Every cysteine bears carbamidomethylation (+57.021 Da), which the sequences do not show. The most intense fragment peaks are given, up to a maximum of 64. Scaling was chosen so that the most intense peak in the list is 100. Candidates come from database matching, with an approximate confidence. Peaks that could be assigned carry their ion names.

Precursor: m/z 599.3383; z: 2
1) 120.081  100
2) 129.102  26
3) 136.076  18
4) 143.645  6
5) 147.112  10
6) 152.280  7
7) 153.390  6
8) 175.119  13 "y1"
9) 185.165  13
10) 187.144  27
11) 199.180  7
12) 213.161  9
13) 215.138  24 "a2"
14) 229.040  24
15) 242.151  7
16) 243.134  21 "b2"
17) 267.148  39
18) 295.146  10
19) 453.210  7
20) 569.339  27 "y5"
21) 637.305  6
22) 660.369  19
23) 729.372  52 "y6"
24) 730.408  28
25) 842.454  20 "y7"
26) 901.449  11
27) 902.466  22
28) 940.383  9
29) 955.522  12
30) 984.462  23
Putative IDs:
1. ELLICPPVTR | confident, 99%
PTMs: only the fixed ones
Monoisotopic mass: 1196.6587 Da
Mass error: +2.8 ppm
Explained intensity: 26%
Backbone bonds with an ion: 5 of 9
Protein: WD repeat-containing protein 7 (WDR7, Q9Y4E6)
Position in protein: 322-331
Stretches of unproven order: E1-L2, P6-T9

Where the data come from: Source species: Homo sapiens. Sample conditions: material: frontal cortex; clinical group: Alzheimer's disease. The proteins had been digested by trypsin. Fragment spectra were generated by HCD and measured on Orbitrap Eclipse.